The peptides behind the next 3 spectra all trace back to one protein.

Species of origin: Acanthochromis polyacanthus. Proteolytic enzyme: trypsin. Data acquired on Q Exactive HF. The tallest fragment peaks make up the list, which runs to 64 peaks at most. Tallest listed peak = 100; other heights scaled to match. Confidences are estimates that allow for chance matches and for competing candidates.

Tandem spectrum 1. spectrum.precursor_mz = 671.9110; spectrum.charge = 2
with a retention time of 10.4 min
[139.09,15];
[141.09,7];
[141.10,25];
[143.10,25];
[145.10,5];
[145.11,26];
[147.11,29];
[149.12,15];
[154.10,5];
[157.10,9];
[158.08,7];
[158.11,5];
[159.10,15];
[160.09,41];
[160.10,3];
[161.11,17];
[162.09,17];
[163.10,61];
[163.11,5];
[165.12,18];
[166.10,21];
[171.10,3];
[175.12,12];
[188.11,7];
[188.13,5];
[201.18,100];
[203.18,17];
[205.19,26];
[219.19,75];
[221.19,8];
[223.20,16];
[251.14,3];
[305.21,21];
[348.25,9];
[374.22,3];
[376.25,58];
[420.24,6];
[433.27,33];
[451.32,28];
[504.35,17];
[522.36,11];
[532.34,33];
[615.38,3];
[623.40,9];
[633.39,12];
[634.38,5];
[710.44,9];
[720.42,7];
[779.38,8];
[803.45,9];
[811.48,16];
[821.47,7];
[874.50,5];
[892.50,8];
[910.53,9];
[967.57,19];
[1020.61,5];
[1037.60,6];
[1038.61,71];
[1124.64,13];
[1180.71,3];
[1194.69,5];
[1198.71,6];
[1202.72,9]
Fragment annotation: 305.21 (whole tag); 348.25 (a1); 376.25 (b1); 433.27 (b2); 451.32 (y1); 504.35 (a3); 522.36 (y2); 532.34 (b3); 615.38 (b4-H2O); 623.40 (y3); 633.39 (b4); 710.44 (y4); 720.42 (b5); 803.45 (b6-H2O); 811.48 (y5); 821.47 (b6); 874.50 (b7-H2O); 892.50 (b7); 967.57 (y7)
Call: (itraq8)-AGVTSTAK(itraq8) (high, 99%)

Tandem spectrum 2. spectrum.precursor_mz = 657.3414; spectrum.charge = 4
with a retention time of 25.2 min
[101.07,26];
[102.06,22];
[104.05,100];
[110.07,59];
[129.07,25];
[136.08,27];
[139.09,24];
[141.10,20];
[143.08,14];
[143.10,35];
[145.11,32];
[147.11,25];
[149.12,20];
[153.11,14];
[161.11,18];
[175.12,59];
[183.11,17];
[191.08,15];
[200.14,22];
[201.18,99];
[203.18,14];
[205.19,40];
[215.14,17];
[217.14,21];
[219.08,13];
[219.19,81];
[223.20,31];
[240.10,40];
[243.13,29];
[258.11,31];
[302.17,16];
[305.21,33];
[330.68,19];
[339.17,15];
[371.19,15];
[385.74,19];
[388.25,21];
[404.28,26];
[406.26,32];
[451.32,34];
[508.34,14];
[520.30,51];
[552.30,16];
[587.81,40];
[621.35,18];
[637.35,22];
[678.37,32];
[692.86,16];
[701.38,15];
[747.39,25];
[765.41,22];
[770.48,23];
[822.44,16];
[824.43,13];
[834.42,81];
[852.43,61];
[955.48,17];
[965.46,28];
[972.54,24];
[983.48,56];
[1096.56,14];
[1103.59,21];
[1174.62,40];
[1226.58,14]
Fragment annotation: 101.07 (immonium Q); 102.06 (immonium E); 104.05 (immonium M); 136.08 (immonium Y); 175.12 (y1); 191.08 (SM-CO internal); 215.14 (LE-CO internal); 219.08 (SM internal); 240.10 (EQ-H2O internal); 243.13 (LE internal); 258.11 (EQ internal); 305.21 (whole tag); 371.19 (LEQ internal); 385.74 (y3 2+); 406.26 (b1); 520.30 (b2); 552.30 (y6 2+); 587.81 (y7 2+); 621.35 (b3); 637.35 (y8 2+); 678.37 (b4); 692.86 (y9-NH3 2+); 701.38 (y9 2+); 747.39 (b5-H2O); 765.41 (b5); 770.48 (y3); 822.44 (y11 2+); 834.42 (b6-H2O); 852.43 (b6); 955.48 (a7); 965.46 (b7-H2O); 972.54 (y5); 983.48 (b7); 1096.56 (b8); 1103.59 (y6); 1174.62 (y7)
Call: (itraq8)-TNTGSSMLEQVAMSDK(itraq8)YR (high, 99%)

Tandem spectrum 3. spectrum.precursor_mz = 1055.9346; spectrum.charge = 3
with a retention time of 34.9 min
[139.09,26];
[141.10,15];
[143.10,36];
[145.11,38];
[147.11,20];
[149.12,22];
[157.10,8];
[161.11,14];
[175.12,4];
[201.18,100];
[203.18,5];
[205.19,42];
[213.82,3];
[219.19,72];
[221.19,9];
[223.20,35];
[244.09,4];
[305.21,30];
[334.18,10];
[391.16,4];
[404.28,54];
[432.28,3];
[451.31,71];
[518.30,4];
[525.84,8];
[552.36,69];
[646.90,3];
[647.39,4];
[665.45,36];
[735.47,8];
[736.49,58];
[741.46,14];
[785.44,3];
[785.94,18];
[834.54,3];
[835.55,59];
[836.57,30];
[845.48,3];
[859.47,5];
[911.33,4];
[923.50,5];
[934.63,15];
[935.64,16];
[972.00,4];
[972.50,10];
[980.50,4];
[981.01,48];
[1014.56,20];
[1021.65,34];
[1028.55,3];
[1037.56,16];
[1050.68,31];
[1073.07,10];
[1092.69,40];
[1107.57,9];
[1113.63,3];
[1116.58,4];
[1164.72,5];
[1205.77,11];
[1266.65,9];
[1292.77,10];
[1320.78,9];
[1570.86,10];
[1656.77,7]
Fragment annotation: 244.09 (QD internal); 305.21 (whole tag); 391.16 (DFQ internal); 404.28 (b1); 451.31 (y1); 525.84 (b4 2+); 552.36 (y2); 646.90 (b6 2+); 665.45 (y3); 736.49 (y4); 785.94 (b8 2+); 835.55 (y5); 836.57 (b2); 859.47 (b9 2+); 923.50 (b10 2+); 934.63 (y6); 935.64 (b3); 972.00 (b11-H2O 2+); 972.50 (b11-NH3 2+); 981.01 (b11 2+); 1021.65 (y7); 1028.55 (b12-H2O 2+); 1037.56 (b12 2+); 1050.68 (b4); 1073.07 (b13 2+); 1092.69 (y8); 1107.57 (b14-H2O 2+); 1116.58 (b14 2+); 1164.72 (b5); 1205.77 (y9); 1292.77 (b6); 1320.78 (y10); 1570.86 (b8)
Call: (itraq8)-VK(itraq8)VDNQYDFQDIASVVALTK(itraq8) (high, 99%)

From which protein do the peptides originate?
Synapsin-1 (A0A3Q1FM25).

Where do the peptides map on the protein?
AGVTSTAK (91-98), VKVDNQYDFQDIASVVALTK (264-283), TNTGSSMLEQVAMSDKYR (321-338).

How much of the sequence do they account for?
The peptides include 46 of the 624 residues of the protein (7%).